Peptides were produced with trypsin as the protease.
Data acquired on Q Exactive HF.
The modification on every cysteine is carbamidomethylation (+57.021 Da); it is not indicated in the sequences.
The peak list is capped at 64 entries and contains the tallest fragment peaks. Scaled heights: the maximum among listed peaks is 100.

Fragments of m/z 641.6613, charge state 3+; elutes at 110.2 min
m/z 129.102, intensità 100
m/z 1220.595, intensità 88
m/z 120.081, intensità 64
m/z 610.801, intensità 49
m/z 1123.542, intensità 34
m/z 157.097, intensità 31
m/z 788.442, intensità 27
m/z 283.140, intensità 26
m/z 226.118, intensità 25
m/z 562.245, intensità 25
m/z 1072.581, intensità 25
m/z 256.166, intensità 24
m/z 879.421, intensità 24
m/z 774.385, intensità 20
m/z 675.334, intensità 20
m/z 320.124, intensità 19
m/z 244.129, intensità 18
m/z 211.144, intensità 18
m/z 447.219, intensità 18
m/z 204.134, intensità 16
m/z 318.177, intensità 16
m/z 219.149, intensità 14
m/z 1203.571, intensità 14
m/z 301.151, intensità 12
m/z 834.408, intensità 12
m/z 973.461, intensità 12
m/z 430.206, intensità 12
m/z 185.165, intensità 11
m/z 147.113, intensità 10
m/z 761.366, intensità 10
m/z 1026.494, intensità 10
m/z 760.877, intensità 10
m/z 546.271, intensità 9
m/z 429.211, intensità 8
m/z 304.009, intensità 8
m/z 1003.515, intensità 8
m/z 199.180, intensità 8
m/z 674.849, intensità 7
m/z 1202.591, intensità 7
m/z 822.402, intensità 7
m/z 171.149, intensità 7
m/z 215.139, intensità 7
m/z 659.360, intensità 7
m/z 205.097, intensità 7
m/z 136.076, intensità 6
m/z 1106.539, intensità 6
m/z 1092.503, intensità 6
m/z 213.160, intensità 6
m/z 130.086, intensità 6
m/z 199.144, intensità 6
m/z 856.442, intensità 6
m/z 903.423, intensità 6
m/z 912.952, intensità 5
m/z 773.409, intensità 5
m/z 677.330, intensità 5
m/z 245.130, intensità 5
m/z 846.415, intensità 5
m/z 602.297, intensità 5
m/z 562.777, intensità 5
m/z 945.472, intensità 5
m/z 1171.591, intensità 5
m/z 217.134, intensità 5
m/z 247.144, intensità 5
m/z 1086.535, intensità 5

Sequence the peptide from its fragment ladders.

Taking the precursor at m/z 641.6613 with its charge of 3+, we get a neutral mass of 1921.962 Da.

The y series goes from the C-terminus, and its starting value is water plus a proton (19.018):
y1 147.113: +128.095 = K
y2 204.134: +57.021 = G
y3 318.177: +114.043 = N
y4 447.219: +129.042 = E
y5 562.245: +115.026 = D
y6 675.334: +113.089 = L/I
y7 822.402: +147.068 = F
y8 879.421: +57.019 = G
y9 1026.494: +147.073 = F
y10 1123.542: +97.048 = P
y11 1220.595: +97.053 = P
Beyond the last y ion, up to the whole peptide (MH+): 702.37 = a gap that this step does not resolve

The b-ion series, read from the N-terminus, with a start of 1.007 (one proton):
b? 157.097: +156.090 = perhaps R, or G + V (order unknown)
b? 256.166: +99.069 = V

Across the two ladders, b 256.166 to the complement of y 1220.595: 447.22 = a gap that this step does not resolve

These steps get as far as [156.090 Da]V[447.22 Da]PPFGFLDENGK, leaving the gaps open. L stands for leucine or isoleucine, which have the same mass.

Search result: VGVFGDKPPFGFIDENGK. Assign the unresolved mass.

156.090: VG, 156.090 by calculation
447.22: FGDK, 447.212 by calculation
Whole peptide: calculated 1921.957 Da, measured 1921.962.

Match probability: 0.99
Identified fragments: 120.081 is immonium F | 129.102 is a2 | 130.086 is y1-NH3 | 147.113 is y1 | 157.097 is b2 | 204.134 is y2 | 205.097 is int FG | 217.134 is int PF-CO | 219.149 is int VF-CO | 244.129 is int DK | 245.130 is int PF | 247.144 is int VF | 256.166 is b3 | 301.151 is y3-NH3 | 318.177 is y3 | 320.124 is int FGD | 429.211 is y4-H2O | 447.219 is y4 | 546.271 is int PPFGF | 562.245 is y5 | 610.801 is y11++ | 659.360 is int PPFGFI | 674.849 is y12++ | 675.334 is y6 | 677.330 is int PFGFID | 760.877 is y14++ | 822.402 is y7 | 834.408 is y15++ | 879.421 is y8 | 1026.494 is y9 | 1123.542 is y10 | 1202.591 is y11-H2O | 1203.571 is y11-NH3 | 1220.595 is y11